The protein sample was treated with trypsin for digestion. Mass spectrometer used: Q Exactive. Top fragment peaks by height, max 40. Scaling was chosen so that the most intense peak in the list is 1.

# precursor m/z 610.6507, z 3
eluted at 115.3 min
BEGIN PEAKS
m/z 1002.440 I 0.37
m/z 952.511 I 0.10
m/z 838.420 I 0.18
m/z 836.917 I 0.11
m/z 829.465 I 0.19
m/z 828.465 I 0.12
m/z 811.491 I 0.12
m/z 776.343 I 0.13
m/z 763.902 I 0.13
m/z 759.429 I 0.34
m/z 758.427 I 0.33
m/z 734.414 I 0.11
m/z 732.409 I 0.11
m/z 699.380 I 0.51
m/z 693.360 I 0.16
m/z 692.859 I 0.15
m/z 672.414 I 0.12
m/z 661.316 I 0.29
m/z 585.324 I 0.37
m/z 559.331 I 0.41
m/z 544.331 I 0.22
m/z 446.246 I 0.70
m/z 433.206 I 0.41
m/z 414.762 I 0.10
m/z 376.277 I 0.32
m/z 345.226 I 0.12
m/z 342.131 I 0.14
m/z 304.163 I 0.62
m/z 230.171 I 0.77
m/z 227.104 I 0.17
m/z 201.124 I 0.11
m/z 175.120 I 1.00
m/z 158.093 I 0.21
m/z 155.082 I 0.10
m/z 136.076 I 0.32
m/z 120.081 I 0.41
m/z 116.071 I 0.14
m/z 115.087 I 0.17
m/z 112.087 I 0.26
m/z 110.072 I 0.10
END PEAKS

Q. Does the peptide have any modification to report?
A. Yes, it is modified: a TMT 6/10/11-plex tag on the N-terminus.

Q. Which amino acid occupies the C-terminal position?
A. Arginine [R].

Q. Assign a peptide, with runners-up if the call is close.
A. (tmt)-TDIIRPEDLDEER (confidence 0.99)

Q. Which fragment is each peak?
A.
y1	175.120
intact tag	230.171
b2	446.246
y2	304.163
b10^2	699.380
y3	433.206
b3	559.331
b8^2	585.324
y8	1002.440
y5	661.316
immonium R-NH3	112.087
y1-NH3	158.093
internal PE	227.104
y11^2 isotope	693.360
y11^2	692.859
internal PED	342.131
y6	776.343
b11^2	763.902
b4	672.414
b5-NH3	811.491
b5^2	414.762

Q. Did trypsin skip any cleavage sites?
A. Missed sites: 0.

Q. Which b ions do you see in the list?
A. b2, b3, b4, b5, b8, b10 and b11.

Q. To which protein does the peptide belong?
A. Nucleolar GTP-binding protein 1 (NOG1, Q02892), residues 290 to 302.

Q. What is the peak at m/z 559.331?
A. m/z: 559.331 | Ion: b3 | Description: the first 3 residues (TDI), charge 1+